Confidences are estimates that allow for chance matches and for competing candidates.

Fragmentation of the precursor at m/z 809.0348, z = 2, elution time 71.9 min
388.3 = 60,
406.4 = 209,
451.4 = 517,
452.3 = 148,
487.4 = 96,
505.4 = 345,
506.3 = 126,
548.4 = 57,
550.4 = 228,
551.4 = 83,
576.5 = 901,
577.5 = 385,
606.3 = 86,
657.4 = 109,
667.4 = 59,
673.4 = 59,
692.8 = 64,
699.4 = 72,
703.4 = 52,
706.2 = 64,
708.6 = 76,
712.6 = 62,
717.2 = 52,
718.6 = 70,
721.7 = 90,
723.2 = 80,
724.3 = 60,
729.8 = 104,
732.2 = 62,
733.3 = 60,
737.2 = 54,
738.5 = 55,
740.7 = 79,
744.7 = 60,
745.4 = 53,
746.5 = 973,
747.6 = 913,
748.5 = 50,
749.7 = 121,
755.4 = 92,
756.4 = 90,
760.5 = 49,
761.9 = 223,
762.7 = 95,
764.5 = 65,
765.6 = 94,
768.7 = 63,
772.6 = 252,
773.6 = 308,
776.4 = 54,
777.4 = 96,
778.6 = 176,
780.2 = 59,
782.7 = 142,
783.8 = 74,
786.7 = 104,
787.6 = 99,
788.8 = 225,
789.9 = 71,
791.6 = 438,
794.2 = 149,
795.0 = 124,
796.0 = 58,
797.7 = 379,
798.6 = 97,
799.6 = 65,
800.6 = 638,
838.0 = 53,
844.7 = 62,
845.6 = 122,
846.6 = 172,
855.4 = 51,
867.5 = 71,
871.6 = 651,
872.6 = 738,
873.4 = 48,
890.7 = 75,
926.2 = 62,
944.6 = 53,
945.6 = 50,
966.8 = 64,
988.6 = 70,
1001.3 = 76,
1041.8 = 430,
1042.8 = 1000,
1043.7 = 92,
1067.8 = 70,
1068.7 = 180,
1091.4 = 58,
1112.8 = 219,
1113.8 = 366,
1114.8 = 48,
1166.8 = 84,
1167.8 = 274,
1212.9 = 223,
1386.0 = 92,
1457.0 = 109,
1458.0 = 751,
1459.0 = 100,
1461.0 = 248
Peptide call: (tmtpro)-TVAPVVPVVK(tmtpro)
Chance of being right: 99%
Modifications: a TMTpro tag on the N-terminus and a TMTpro tag on K10 | Molecular formula: C64[13C]14H135N13[15N]4O18 | Mass error: +1.8 ppm | Share of listed intensity explained: 33% | Backbone bonds with an ion: 8 of 9 | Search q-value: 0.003 | Protein: MIP30038p (Dmel\CG13040, Q9VV32) | Protein positions: 76-85 | Species: Drosophila melanogaster | Order not fixed by the main ion series: P7-V8
Annotation: b1 (406.4), y1 (451.4), y1 M+1 (452.3), b2-H2O (487.4), b2 (505.4), b2 M+1 (506.3), a3 (548.4), y2 (550.4), y2 M+1 (551.4), b3 (576.5), b3 M+1 (577.5), b4 (673.4), y4 (746.5), b5 (772.6), y5 (845.6), b6 (871.6), y7 (1041.8), b8 (1067.8), y8 (1112.8), b9 (1166.8)

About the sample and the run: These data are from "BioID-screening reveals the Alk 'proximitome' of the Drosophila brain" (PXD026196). Sample species: Drosophila melanogaster. Sample conditions: material: larval brain; extract: streptavidin pull-down of biotinylated proteins. Cleavage enzyme: trypsin. The spectra come from Orbitrap Fusion Lumos, and fragmentation was by CID. Fragment tolerance: 0.5 m/z.